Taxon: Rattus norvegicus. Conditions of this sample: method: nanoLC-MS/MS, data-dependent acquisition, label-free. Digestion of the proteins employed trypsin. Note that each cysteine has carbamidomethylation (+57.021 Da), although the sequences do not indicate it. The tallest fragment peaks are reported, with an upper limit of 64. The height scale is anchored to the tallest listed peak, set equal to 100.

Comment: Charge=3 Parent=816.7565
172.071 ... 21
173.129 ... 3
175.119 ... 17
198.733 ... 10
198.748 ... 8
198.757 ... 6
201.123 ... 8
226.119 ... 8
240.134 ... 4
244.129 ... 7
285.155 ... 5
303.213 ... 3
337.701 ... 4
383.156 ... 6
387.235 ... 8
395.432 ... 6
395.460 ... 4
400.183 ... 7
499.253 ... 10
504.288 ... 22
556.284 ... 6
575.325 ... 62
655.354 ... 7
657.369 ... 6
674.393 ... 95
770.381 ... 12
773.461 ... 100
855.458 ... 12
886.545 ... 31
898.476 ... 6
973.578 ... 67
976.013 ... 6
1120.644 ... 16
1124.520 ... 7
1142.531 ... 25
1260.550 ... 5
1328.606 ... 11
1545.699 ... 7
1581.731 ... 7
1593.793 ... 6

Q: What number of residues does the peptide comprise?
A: The peptide is 22 residues long.

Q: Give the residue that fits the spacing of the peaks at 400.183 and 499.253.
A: The gap is 99.070, which matches valine (V), residue mass 99.068.

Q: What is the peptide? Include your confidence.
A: GNLDVDKLN[Deamidated]GDWFSIVVASNKR, probability 90%

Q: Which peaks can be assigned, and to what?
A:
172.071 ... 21 b2
173.129 ... 3 internal-SI-CO
175.119 ... 17 y1
198.733 ... 10 ?
198.748 ... 8 ?
198.757 ... 6 ?
201.123 ... 8 internal-SI
226.119 ... 8 ?
240.134 ... 4 ?
244.129 ... 7 internal-DK
285.155 ... 5 b3
303.213 ... 3 y2
337.701 ... 4 y6++
383.156 ... 6 b4-NH3
387.235 ... 8 y7++
395.432 ... 6 ?
395.460 ... 4 ?
400.183 ... 7 b4
499.253 ... 10 b5
504.288 ... 22 y4
556.284 ... 6 ?
575.325 ... 62 y5
655.354 ... 7 ?
657.369 ... 6 y6-NH3
674.393 ... 95 y6
770.381 ... 12 ?
773.461 ... 100 y7
855.458 ... 12 b8
886.545 ... 31 y8
898.476 ... 6 ?
973.578 ... 67 y9
976.013 ... 6 ?
1120.644 ... 16 y10
1124.520 ... 7 b11-H2O
1142.531 ... 25 b11
1260.550 ... 5 ?
1328.606 ... 11 b12
1545.699 ... 7 ?
1581.731 ... 7 ?
1593.793 ... 6 y14

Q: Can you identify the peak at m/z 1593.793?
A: It is y14 at m/z 1593.793: the last 14 residues (NGDWFSIVVASNKR), charge 1+.

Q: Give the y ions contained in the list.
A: y1, y2, y4, y5, y6, y7, y8, y9, y10 and y14.

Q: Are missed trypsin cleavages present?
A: 2, located after K7 and K21.

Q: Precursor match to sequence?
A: The mass error is +1.3 ppm, as the calculated m/z is 816.7554.